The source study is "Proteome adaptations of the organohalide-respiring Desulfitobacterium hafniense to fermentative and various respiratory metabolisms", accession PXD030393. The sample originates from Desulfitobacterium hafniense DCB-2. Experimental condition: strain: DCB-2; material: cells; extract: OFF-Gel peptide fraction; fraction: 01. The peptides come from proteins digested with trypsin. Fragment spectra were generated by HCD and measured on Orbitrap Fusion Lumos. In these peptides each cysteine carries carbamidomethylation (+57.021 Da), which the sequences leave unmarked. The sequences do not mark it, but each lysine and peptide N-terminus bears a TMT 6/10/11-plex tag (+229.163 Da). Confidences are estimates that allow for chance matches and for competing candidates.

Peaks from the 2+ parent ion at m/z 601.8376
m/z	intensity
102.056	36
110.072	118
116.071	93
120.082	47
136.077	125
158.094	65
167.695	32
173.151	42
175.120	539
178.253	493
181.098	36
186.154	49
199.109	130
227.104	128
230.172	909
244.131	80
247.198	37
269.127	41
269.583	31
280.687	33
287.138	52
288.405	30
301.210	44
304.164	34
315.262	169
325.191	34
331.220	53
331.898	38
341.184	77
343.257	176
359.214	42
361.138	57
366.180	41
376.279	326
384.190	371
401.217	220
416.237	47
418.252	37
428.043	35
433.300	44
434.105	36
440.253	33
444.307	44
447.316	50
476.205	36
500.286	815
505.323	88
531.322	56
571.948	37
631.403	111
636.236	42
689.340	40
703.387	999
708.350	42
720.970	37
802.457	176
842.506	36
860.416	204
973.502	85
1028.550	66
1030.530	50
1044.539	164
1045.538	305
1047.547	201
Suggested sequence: ITGSDVPER
Est. probability: 0.99
PTMs: only the fixed ones; Theoretical neutral mass: 1201.6506 Da; Intensity explained: 59%; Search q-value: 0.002; From protein: UDP-N-acetylmuramate--L-alanine ligase (murC, Q24ZG1); Location: 30-38; Protein's organism: Desulfitobacterium hafniense
Interpreted peaks:
mz,ion
703.387,b5
230.172,tag ion
500.286,y4
175.120,y1
384.190,y3-17
401.217,y3
860.416,y8
802.457,b6
343.257,b1
315.262,a1
199.109,int. PE-28
227.104,int. PE
1028.550,b8
158.094,y1-17
361.138,int. TGSD
287.138,y2-17
444.307,b2
102.056,immonium E
304.164,y2